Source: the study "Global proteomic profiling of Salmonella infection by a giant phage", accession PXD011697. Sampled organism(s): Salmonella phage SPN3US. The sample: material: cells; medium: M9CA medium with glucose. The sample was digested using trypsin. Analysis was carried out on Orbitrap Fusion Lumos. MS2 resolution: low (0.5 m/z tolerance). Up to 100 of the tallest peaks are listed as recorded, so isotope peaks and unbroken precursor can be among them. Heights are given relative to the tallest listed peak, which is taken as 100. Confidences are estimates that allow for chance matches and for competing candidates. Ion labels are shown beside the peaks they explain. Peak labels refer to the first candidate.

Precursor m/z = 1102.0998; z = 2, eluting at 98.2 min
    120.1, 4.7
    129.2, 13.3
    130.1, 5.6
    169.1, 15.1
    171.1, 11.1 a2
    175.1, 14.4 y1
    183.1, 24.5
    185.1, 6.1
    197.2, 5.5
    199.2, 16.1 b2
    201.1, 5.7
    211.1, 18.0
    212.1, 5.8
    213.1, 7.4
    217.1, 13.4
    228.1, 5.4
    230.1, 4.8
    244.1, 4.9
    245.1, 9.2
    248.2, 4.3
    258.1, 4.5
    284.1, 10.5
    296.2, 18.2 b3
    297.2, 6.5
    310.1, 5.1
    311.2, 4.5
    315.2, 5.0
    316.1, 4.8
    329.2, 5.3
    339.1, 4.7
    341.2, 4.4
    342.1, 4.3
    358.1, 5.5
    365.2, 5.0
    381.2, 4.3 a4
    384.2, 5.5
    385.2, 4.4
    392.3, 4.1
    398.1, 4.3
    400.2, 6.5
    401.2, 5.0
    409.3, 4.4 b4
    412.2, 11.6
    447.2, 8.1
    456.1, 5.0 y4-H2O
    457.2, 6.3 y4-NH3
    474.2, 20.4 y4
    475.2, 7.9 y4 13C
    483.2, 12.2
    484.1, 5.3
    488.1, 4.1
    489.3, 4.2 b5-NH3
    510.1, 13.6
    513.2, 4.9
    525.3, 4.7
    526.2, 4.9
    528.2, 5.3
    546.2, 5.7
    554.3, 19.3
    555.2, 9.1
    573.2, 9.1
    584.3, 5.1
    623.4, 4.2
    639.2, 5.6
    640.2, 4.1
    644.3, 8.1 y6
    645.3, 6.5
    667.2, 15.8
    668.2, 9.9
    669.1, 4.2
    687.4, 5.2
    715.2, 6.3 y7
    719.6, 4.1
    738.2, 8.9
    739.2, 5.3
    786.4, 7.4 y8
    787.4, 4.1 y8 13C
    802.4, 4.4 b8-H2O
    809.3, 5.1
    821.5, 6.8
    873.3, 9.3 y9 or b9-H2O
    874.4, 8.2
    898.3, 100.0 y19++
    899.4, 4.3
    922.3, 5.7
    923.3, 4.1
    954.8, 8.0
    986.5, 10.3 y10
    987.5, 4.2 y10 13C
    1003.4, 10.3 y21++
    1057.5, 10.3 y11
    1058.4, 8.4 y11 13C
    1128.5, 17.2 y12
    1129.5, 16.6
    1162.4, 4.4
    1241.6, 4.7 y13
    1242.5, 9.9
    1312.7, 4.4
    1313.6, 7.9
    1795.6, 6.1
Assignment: VVPLPGPC(+57.02)AAIAALSAAGLPSDR
Estimated probability: 0.99
Other candidates: none close
Modifications: carbamidomethylation on C8; Precursor mass error: +0.9 ppm; Matched intensity: 37%; Cleavages seen: 12 of 22